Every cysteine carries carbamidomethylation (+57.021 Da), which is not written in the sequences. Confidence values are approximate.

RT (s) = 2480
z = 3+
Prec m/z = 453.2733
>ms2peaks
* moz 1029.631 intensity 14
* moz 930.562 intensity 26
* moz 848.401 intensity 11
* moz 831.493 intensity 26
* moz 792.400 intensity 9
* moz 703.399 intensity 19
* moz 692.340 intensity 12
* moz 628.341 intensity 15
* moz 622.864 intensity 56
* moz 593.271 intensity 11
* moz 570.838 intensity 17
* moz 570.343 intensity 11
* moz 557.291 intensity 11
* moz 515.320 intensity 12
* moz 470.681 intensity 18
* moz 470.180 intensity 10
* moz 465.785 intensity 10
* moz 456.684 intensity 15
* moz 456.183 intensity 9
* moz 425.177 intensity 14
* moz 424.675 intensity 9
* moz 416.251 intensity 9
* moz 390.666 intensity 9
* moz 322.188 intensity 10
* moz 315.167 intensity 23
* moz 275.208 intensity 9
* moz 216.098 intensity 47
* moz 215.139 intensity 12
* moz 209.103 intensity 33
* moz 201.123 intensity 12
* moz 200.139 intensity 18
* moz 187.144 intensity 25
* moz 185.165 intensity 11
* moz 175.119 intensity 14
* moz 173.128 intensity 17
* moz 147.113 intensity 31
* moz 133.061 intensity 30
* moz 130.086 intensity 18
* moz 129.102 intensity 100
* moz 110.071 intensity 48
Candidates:
  ISQVVKDELAKK (prob. 99%)
Chemical formula: C60H108N16O19
Matched intensity: 51%
Order taken from the database: D7-A10
Ion assignments: y1-H2O 129.102 | y11 2+ 622.864 | y1 147.113 | y7 831.493 | y8 930.562 | internal SQV 315.167 | y6 703.399 | y1-NH3 130.086 | y10-NH3 2+ 570.838 | a2 173.128 | y9 1029.631 | b2 201.123 | y9 2+ 515.320 | y10-H2O 2+ 570.343 | y8 2+ 465.785 | y2 275.208 | y7 2+ 416.251

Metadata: The digesting enzyme was trypsin. Tandem mass spectra were obtained on Orbitrap Exploris 480 by means of HCD fragmentation.